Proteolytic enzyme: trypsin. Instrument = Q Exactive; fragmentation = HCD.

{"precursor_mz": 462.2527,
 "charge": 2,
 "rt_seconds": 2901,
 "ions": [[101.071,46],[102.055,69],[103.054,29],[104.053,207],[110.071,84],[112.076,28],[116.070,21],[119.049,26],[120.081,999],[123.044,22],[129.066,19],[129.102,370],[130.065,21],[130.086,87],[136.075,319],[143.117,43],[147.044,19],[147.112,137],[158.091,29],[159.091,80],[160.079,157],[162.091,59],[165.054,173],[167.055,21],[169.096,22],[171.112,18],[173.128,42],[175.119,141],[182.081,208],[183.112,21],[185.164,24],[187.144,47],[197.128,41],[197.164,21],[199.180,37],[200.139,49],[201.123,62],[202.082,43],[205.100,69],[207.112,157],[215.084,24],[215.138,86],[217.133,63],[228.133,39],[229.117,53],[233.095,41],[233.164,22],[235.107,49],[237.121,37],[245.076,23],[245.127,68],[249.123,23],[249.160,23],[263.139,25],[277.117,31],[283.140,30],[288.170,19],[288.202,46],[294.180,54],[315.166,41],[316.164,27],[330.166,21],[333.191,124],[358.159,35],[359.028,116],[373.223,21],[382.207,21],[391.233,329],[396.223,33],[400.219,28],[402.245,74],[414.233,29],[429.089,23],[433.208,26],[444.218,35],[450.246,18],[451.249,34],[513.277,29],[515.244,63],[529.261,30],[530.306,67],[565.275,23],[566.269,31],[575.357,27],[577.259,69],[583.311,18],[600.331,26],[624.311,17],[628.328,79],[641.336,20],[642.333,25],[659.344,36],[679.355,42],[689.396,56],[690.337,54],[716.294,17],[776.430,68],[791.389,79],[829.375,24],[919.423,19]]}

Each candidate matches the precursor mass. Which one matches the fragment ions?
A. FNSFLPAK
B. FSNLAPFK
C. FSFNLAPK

FSNLAPFK, candidate B. Count the b and y ions that match: 3 for A, 7 for B and 4 for C.

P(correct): 0.99
Fragment annotation: 120.081 is imm F, 129.102 is y1-H2O, 130.086 is y1-NH3, 147.112 is y1, 207.112 is a2, 235.107 is b2, 294.180 is y2, 315.166 is SNL internal, 316.164 is APF internal, 373.223 is y3-H2O, 391.233 is y3, 396.223 is NLAP internal, 444.218 is b4-H2O, 575.357 is y5, 689.396 is y6, 776.430 is y7